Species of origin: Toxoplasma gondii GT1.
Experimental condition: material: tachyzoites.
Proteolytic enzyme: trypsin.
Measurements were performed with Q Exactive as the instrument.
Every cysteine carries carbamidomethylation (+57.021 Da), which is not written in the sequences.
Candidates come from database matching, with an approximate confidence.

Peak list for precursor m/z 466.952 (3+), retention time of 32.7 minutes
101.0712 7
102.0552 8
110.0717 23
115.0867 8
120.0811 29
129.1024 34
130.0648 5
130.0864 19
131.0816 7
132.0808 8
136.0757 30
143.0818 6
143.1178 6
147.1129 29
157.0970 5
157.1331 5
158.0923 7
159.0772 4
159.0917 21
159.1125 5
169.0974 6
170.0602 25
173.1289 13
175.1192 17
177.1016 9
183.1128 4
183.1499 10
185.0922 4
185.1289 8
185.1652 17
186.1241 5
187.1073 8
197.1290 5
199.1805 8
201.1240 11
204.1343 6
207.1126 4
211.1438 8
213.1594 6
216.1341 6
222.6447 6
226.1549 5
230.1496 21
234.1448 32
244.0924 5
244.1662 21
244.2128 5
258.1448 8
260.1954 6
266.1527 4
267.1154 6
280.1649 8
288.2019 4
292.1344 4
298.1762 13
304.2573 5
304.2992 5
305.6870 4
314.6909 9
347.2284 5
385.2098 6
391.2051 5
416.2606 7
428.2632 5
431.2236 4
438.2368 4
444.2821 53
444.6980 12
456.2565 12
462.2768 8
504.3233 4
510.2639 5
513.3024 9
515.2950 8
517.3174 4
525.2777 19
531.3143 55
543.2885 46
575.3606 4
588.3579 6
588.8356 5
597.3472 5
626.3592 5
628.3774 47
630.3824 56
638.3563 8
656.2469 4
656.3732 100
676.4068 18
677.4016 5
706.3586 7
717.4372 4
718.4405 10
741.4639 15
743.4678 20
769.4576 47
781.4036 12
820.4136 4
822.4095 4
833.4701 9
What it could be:
1. ARVESLLVSPISK, 0.99
Molecular formula: C62H111N17O19
Calculated monoisotopic mass: 1397.8242 Da
Intensity explained: 60%
Backbone bonds with an ion: 9 of 12
Protein's organism: Toxoplasma gondii
Observed mass: 1397.834 Da
Identified fragments: immonium E (102.0552), y(1)-H2O (129.1024), y(1)-NH3 (130.0864), y(1) (147.1129), internal SP-CO (157.0970), internal VS-CO (159.1125), internal VS-H2O (169.0974), internal SL-CO (173.1289), internal SL-H2O (183.1128), internal PI-CO (183.1499), internal SP (185.0922), internal LV-CO (185.1652), internal VS (187.1073), internal SL (201.1240), internal PI (211.1438), internal LV (213.1594), y(2)-H2O (216.1341), y(4)^2+ (222.6447), y(2) (234.1448), internal SPI-H2O (280.1649), internal SPI (298.1762), y(3) (347.2284), internal SPIS (385.2098), a(4) (428.2632), y(4) (444.2821), b(4) (456.2565), y(5)-H2O (513.3024), a(5) (515.2950), b(5)-H2O (525.2777), y(5) (531.3143), b(5) (543.2885), a(6) (628.3774), y(6) (630.3824), b(6)-H2O (638.3563), b(6) (656.3732), a(7) (741.4639), y(7) (743.4678), b(7) (769.4576)